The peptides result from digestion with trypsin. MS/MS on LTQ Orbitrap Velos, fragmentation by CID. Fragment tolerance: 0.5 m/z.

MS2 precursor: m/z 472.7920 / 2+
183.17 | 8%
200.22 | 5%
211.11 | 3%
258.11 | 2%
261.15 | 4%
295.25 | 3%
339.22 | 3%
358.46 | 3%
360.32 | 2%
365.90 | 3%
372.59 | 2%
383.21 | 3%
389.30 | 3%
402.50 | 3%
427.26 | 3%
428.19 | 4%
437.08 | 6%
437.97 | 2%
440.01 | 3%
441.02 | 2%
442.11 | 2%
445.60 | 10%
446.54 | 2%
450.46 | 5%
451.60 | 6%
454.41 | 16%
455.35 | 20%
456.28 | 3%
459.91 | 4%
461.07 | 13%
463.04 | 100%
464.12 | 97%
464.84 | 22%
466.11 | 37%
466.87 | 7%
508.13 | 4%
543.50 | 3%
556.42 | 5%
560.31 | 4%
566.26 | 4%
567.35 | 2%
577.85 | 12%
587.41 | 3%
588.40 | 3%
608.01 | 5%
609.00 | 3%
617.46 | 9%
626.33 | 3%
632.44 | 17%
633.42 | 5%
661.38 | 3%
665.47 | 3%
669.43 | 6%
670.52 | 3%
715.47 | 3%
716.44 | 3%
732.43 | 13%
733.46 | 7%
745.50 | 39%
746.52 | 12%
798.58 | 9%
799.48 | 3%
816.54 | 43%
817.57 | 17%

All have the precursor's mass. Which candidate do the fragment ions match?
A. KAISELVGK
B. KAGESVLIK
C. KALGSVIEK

Answer C: KALGSVIEK. The number of matched b and y ions is 5 for A, 4 for B and 8 for C.

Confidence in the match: 99%
Peak labels: b2-NH3 = 183.17, b2 = 200.22, b3-H2O = 295.25, y3 = 389.30, b6 = 556.42, y6 = 632.44, y6 iso1 = 633.42, b7 = 669.43, b7 iso1 = 670.52, y7 = 745.50, y7 iso1 = 746.52, b8 = 798.58, y8 = 816.54, y8 iso1 = 817.57